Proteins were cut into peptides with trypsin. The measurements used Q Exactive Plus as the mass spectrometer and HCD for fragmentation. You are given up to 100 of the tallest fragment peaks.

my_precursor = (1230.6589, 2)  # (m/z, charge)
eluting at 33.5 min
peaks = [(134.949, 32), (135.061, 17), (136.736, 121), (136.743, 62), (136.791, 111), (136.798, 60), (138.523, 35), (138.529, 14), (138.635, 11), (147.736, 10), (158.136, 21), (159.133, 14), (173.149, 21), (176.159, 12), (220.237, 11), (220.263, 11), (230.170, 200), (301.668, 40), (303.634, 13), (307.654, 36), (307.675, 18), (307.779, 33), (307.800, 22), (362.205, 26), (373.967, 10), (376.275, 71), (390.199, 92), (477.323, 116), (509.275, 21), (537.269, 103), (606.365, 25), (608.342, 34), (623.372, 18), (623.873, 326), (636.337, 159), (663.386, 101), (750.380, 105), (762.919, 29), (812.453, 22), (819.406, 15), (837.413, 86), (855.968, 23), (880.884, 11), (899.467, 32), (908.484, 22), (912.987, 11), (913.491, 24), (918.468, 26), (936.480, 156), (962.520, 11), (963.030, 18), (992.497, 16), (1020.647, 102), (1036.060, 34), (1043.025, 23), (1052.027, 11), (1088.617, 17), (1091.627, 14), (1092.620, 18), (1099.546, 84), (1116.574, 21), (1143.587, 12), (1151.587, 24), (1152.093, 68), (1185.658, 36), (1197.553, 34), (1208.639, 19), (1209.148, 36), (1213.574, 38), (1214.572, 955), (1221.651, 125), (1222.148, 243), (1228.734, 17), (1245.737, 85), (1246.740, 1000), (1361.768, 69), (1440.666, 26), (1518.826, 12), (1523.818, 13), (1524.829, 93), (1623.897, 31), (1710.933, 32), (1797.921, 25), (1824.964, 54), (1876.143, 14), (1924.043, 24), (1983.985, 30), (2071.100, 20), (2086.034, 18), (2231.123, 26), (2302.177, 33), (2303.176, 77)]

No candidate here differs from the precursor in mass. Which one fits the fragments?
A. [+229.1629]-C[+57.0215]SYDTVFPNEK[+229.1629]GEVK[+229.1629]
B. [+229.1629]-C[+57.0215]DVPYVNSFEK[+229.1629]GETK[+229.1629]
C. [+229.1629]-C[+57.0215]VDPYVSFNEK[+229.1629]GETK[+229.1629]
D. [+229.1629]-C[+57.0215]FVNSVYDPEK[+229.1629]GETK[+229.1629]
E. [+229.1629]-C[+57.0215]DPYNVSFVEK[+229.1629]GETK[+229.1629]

[+229.1629]-C[+57.0215]FVNSVYDPEK[+229.1629]GETK[+229.1629], candidate D. How many b and y ions match? 5 for A, 14 for B, 14 for C, 34 for D and 14 for E.

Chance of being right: 0.99
Identified fragments:
y7	1246.740
b8	1214.572
y7^2	623.873
precursor-NH3^2	1222.148
tag ion	230.170
b3	636.337
b6	936.480
precursor-H2O^2	1221.651
y2	477.323
b4	750.380
b2	537.269
y5	1020.647
y4	663.386
y9	1524.829
b1	390.199
b5	837.413
b7	1099.546
y1	376.275
y8	1361.768
y12	1824.964
a3	608.342
b8-NH3	1197.553
y14^2	1036.060
y11	1710.933
b11^2	899.467
y10	1623.897
b13	1983.985
y9^2	762.919
b10	1440.666
a1	362.205
b6-H2O	918.468
y3	606.365
b11	1797.921
y13	1924.043
y12^2 iso1	913.491
y11^2	855.968
b14^2	1043.025
y10^2	812.453
a6	908.484
a2	509.275
y14	2071.100
y13^2 iso1	963.030
y7-H2O	1228.734
b13^2	992.497
b5-H2O	819.406
y13^2	962.520
y12^2	912.987